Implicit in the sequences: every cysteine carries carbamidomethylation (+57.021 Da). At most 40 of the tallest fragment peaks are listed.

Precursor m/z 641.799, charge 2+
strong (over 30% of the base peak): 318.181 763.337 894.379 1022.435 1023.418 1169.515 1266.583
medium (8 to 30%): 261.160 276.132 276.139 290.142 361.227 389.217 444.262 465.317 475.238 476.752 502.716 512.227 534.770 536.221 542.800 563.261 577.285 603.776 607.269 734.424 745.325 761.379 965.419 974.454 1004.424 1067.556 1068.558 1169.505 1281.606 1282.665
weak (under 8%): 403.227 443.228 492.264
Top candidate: IFGAMEACIDR (99%)
Modifications: only the fixed ones
Elemental formula: C54H87N15O17S2
Monoisotopic mass: 1281.5846 Da
Matched intensity: 53%
Cleavages seen: 8 of 10
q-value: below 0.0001
Source protein: L-serine dehydratase (CCNA_03206, A0A0H3CB11)
Observed mass: 1281.583 Da
Order taken from the database: E6-A7, D10-R11
What each peak is:
  894.379 y7
  1022.435 y9
  763.337 y6
  318.181 b3
  563.261 y4
  1169.505 y10
  389.217 b4
  965.419 y8
  261.160 b2
  745.325 y6-H2O
  276.132 FGA internal
  502.716 y9-H2O²⁺
  1004.424 y9-H2O
  290.142 y2
  403.227 y3

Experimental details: Sample from Caulobacter vibrioides NA1000. Sample conditions: strain: NA1000; material: whole cells. Proteins were cut into peptides with trypsin. Measurements were performed with timsTOF Pro as the instrument.